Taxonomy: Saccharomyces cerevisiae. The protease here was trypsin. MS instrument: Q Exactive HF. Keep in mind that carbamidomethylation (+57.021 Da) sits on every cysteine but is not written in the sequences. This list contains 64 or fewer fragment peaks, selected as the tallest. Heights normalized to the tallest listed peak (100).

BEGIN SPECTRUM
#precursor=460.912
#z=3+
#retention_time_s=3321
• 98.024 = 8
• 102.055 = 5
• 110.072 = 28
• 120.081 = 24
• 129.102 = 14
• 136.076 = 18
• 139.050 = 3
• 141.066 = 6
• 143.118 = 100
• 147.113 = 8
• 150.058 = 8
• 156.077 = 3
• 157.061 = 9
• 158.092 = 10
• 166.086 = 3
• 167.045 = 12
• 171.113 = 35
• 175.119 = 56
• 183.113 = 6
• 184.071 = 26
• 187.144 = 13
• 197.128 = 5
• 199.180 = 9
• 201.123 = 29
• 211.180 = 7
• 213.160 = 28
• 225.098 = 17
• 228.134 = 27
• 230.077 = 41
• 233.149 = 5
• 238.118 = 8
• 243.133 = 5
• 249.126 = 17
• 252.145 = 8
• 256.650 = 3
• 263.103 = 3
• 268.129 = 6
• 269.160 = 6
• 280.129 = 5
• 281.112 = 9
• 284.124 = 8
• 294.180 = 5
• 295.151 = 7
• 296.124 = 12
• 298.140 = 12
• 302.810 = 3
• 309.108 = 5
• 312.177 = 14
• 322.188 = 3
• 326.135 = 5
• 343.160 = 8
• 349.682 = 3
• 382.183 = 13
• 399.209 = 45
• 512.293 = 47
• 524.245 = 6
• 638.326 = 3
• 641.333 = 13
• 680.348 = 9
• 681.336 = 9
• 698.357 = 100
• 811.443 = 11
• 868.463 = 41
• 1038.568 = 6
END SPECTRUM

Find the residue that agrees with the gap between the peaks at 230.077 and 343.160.
The residue mass of leucine or isoleucine (L/I) is 113.084, which matches the gap of 113.083.

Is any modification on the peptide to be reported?
No modifications to list.

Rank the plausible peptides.
NDIGLGIGEISHR [99%]

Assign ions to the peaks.
102.055 -> E immonium | 110.072 -> H immonium | 143.118 -> int(IG-CO) | 158.092 -> y1-NH3 | 171.113 -> int(IG) | 175.119 -> y1 | 183.113 -> int(IS-H2O) | 201.123 -> int(IS) | 225.098 -> int(SH) | 228.134 -> int(GLG) | 230.077 -> b2 | 243.133 -> int(EI) | 256.650 -> y4²⁺ | 295.151 -> y2-NH3 | 312.177 -> y2 | 326.135 -> b3-NH3 | 343.160 -> b3 | 349.682 -> y6²⁺ | 382.183 -> y3-NH3 | 399.209 -> y3 | 512.293 -> y4 | 641.333 -> y5 | 680.348 -> y6-H2O | 681.336 -> y6-NH3 | 698.357 -> y6 | 811.443 -> y7 | 868.463 -> y8 | 1038.568 -> y10

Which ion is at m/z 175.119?
The annotation at m/z 175.119 is y1, which stands for the last residue (R), charge 1+.

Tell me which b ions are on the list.
b2 and b3.

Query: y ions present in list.
y1, y2, y3, y4, y5, y6, y7, y8 and y10.

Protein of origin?
Phosphoserine aminotransferase (SER1, P33330), residues 34 to 46.